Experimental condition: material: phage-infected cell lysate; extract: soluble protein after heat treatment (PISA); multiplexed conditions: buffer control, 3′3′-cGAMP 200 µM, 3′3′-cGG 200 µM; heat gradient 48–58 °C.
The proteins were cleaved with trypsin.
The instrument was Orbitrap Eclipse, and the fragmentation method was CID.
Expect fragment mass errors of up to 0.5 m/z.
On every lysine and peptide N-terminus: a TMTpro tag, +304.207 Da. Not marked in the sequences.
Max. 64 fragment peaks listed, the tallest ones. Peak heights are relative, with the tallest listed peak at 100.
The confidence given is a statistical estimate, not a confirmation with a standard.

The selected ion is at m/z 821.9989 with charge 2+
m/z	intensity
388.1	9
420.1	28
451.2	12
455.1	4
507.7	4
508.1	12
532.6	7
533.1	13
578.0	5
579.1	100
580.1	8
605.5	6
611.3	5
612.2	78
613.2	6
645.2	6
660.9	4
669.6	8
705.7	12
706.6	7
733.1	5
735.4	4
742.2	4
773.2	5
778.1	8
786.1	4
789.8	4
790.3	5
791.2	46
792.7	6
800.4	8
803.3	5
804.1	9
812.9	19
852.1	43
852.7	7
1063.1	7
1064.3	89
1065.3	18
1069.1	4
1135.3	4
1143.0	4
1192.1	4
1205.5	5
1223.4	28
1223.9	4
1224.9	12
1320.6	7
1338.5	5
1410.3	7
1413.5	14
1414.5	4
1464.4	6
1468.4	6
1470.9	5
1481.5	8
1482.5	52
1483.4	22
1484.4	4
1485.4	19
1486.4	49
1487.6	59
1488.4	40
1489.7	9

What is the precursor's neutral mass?
1641.983 Da, calculated as (m/z − 1.00728) × 2.

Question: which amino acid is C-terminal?
Lysine, K.

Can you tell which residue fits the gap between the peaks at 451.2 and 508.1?
The peaks are 56.9 apart, matching glycine (G) with residue mass 57.0.

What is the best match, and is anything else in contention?
DKPDAGK
Chance of being right: 0.90

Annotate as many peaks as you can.
m/z 579.1: y3+
m/z 1064.3: b4+
m/z 612.2: y6++
m/z 791.2: y5+
m/z 852.1: b2+
m/z 1223.4: y6+
m/z 420.1: b1+
m/z 812.9: parent-H2O++
m/z 1065.3: b4+ 13C
m/z 451.2: y1+
m/z 508.1: y2+
m/z 580.1: y3+ 13C
m/z 1205.5: y6-H2O+
m/z 773.2: y5-H2O+
m/z 1135.3: b5+